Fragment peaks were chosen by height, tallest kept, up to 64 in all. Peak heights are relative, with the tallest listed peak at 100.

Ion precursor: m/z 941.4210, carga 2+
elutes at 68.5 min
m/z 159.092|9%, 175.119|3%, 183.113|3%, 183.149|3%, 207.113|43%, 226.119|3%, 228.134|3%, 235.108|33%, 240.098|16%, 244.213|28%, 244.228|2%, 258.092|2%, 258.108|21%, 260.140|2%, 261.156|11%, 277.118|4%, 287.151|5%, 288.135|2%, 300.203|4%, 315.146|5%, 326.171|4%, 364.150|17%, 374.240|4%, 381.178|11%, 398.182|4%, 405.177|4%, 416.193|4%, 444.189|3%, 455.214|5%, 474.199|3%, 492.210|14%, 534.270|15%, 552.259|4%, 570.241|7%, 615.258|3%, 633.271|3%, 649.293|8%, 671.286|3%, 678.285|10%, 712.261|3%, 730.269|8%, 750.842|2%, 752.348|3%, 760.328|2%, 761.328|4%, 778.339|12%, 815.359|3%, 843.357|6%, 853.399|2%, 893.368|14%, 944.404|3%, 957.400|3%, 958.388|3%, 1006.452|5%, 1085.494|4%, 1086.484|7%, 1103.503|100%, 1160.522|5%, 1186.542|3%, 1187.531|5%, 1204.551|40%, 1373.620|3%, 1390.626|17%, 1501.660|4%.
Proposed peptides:
- SFEQWTPLDEDC(cam)INK	99%
PTMs: carbamidomethylation on C12; Molecular formula: C82H120N20O29S; Theoretical neutral mass: 1880.8251 Da; Bonds covered: 12 of 14; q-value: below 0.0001; Source protein: Uncharacterized protein (EHI_104450, C4LZ56); Protein positions: 327-341; Species: Entamoeba histolytica; Precursor neutral mass: 1880.827 Da; Residues whose order the peaks leave open: S1-F2, N14-K15
What each peak is: y2 at 261.156; y3 at 374.240; y4 at 534.270; y5 at 649.293; y6 at 778.339; y7 at 893.368; y8 at 1006.452; y9 at 1103.503; y9++ at 552.259; y10 at 1204.551; y11 at 1390.626; b2 at 235.108; b3 at 364.150; b4 at 492.210; b5 at 678.285; y6-H2O at 760.328; y9-H2O at 1085.494; y10-H2O at 1186.542; y10-NH3 at 1187.531; y12-NH3 at 1501.660; y12-H2O++ at 750.842; y13-H2O++ at 815.359; b4-H2O at 474.199; b6-H2O at 761.328; b9-H2O at 1086.484; a2 at 207.113; internal IN at 228.134; internal EQ-H2O at 240.098; internal EQ at 258.108; internal WT-CO at 260.140; internal FE at 277.118; internal QW-CO at 287.151; internal WT at 288.135; internal QW at 315.146; internal PLD at 326.171; internal QWT-H2O at 398.182; internal FEQ at 405.177; internal QWT at 416.193; internal EQW at 444.189; internal PLDE at 455.214; internal PLDED at 570.241; internal PLDEDC(cam) at 730.269; imm(W) at 159.092

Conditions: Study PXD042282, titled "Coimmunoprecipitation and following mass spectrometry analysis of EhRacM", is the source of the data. Derived from Entamoeba histolytica HM-1:IMSS. Conditions of this sample: strain: HM-1:IMSS; material: trophozoites; genotype: HA-EhRacM overexpression; treatment: DSP crosslinking; medium: BIS medium; extract: anti-HA co-immunoprecipitation eluate. Proteins were proteolysed with trypsin. Mass spectrometer: Orbitrap Fusion Lumos.